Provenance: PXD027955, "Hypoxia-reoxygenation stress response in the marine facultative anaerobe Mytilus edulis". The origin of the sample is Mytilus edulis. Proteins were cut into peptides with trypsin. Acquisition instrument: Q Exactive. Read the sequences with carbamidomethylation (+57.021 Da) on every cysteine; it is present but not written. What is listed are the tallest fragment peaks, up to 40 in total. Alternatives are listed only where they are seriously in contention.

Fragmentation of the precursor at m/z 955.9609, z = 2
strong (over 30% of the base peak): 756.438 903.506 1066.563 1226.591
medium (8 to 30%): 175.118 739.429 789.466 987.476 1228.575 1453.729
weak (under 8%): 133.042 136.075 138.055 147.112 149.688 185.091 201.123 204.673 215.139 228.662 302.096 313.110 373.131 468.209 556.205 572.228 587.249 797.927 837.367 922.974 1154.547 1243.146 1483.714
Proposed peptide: VDENNICYFPSVIANR
How sure: 90%
Close rivals: n/a
Elemental formula: C83H127N23O27S
Precursor mass error: +4.2 ppm
Explained intensity: 62%
Bond coverage: 7 of 15
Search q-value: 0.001
Protein: ABCC1 (MEDL_15446, A0A8S3QUZ3)
Measured neutral mass: 1909.907 Da
Order not shown by the fragments: V1-N4, P10-N15
Annotation: [(175.118, "y1 +R"), (756.438, "y7"), (903.506, "y8 +F"), (1066.563, "y9 +Y"), (1226.591, "y10 +C"), (1453.729, "y12 +NI"), (572.228, "b5"), (185.091, "PS internal"), (133.042, "immonium C(cam)"), (136.075, "immonium Y")]